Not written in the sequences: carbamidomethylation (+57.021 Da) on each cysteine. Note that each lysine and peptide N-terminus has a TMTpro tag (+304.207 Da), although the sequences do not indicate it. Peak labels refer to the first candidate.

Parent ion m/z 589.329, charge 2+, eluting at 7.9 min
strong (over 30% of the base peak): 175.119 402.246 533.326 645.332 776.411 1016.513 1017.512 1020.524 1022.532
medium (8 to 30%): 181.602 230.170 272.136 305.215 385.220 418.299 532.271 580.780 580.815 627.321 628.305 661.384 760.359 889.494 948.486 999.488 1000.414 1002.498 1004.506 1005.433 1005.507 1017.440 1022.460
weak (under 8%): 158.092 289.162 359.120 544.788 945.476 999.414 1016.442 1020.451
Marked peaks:
175.119	y1
289.162	y2
402.246	y3
645.332	y5
760.359	y6
418.299	b1
533.326	b2
661.384	b3
776.411	b4
889.494	b5
158.092	y1-NH3
272.136	y2-NH3
385.220	y3-NH3
627.321	y5-H2O
628.305	y5-NH3
580.815	prec-NH3^2+
359.120	int DQD
305.215	whole tag
Call: LDQDLNR
Confidence: 0.99
Could also be: nothing close
Cleavages seen: 6 of 6; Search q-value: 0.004; Source protein: Processing of 1, ribonuclease P/MRP family, (S. cerevisiae) (Pop1, Q8K205); Position in protein: 598-604; Precursor neutral mass: 1176.643 Da; Residues whose order the peaks leave open: none

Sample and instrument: Sample from Mus musculus. Conditions of this sample: multiplex: pooled TMTpro-16plex channels of mixed experimental conditions. Protease used: trypsin. Instrument: Orbitrap Eclipse, HCD.